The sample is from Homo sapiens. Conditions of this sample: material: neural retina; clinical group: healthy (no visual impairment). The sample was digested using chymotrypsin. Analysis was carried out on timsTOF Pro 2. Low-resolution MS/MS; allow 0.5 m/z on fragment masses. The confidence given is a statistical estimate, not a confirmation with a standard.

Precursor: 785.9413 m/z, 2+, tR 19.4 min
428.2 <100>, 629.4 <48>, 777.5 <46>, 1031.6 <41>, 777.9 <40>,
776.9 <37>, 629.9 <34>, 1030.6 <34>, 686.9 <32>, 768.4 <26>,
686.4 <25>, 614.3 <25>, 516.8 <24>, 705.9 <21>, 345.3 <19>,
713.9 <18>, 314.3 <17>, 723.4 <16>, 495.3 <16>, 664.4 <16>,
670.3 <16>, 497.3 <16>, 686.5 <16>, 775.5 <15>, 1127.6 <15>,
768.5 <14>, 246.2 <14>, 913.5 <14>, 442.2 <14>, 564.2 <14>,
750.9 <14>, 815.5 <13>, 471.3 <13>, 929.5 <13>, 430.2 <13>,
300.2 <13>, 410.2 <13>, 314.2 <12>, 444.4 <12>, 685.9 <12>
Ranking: {"EAINITNNEKVVVK": "99%"}
Calculated mass: 1569.8726 Da
Error: -2.9 ppm
Intensity explained: 41%
Cleavages seen: 9 of 13
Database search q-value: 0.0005
Cleavage: one end was not made by the enzyme
What each peak is: 246.2 [y(2)], 314.3 [b(3)], 345.3 [y(3)], 410.2 [b(4)-H2O], 428.2 [b(4)], 444.4 [y(4)], 614.3 [a(6)], 629.4 [y(11)^2+], 685.9 [y(12)^2+], 776.9 [precursor-H2O^2+], 815.5 [y(7)], 929.5 [y(8)], 1030.6 [y(9)], 1127.6 [b(10)]